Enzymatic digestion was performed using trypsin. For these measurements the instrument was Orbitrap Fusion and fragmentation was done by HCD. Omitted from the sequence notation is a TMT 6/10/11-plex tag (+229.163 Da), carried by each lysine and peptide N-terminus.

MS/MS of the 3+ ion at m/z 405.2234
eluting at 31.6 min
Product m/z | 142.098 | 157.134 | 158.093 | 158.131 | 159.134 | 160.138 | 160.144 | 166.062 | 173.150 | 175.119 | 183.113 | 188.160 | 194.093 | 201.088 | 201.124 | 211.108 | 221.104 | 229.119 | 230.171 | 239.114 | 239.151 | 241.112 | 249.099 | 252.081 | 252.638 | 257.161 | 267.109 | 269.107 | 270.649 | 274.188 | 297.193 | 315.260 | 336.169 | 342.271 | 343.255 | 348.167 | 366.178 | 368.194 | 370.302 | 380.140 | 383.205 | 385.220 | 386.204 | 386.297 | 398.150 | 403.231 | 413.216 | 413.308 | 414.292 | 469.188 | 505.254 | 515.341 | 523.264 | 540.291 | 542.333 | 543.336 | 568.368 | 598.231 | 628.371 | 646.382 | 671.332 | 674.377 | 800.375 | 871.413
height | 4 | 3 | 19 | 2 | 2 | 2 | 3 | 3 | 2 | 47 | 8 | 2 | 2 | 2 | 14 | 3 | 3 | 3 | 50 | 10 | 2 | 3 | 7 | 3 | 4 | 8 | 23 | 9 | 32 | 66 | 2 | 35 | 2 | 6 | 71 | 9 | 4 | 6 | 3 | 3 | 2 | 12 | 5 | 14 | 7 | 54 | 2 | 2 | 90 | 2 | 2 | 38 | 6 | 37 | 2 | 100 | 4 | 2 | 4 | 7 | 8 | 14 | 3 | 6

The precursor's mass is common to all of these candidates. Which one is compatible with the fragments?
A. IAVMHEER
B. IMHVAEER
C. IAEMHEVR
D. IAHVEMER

The peptide is IAEMHEVR (C).

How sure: secure
Interpreted peaks:
543.336 → b(3)
414.292 → b(2)
343.255 → b(1)
274.188 → y(2)
403.231 → y(3)
230.171 → cleaved tag
175.119 → y(1)
515.341 → a(3)
540.291 → y(4)
315.260 → a(1)
270.649 → y(4)²⁺
267.109 → internal-HE
158.093 → y(1)-NH3
674.377 → b(4)
386.297 → a(2)
201.124 → internal-EV-CO
385.220 → y(3)-H2O
239.114 → internal-HE-CO
269.107 → internal-MH
348.167 → internal-HEV-H2O
257.161 → y(2)-NH3
671.332 → y(5)
398.150 → internal-EMH
249.099 → internal-HE-H2O
646.382 → a(4)
871.413 → y(7)
523.264 → y(4)-NH3
386.204 → y(3)-NH3
366.178 → internal-HEV
241.112 → internal-MH-CO
211.108 → internal-EV-H2O
229.119 → internal-EV
800.375 → y(6)
380.140 → internal-EMH-H2O
201.088 → internal-AE
336.169 → y(5)²⁺
469.188 → internal-AEMH